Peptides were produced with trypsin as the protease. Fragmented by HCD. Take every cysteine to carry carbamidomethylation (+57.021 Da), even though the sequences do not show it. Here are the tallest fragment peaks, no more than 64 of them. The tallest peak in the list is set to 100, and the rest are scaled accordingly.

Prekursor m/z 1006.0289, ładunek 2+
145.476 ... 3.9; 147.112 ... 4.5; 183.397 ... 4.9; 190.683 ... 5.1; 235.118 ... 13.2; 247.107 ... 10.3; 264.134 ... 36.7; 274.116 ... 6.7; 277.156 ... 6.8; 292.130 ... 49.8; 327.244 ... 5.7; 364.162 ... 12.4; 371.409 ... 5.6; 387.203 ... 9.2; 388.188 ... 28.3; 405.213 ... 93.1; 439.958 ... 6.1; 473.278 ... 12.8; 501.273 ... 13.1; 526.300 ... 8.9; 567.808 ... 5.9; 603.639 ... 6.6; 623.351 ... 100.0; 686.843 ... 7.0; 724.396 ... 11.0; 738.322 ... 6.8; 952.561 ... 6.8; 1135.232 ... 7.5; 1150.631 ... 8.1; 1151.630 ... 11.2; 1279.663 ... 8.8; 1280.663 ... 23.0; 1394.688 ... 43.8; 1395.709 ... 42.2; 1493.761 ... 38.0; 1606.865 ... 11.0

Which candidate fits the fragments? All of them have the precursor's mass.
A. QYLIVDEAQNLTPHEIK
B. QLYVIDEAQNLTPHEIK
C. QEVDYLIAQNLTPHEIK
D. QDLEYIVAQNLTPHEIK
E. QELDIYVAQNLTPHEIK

A: QYLIVDEAQNLTPHEIK. Match counts for b and y ions: 11 for A, 9 for B, 5 for C, 5 for D and 5 for E.

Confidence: 99%
Fragment matches:
mz,ion
147.112,y1
526.300,y4
623.351,y5
724.396,y6
1150.631,y10
1279.663,y11
1394.688,y12
1493.761,y13
1606.865,y14
292.130,b2
405.213,b3
274.116,b2-H2O
387.203,b3-H2O
388.188,b3-NH3
501.273,b4-NH3
264.134,a2
235.118,internal PH
277.156,internal YL
364.162,internal PHE
1151.630,y10 13C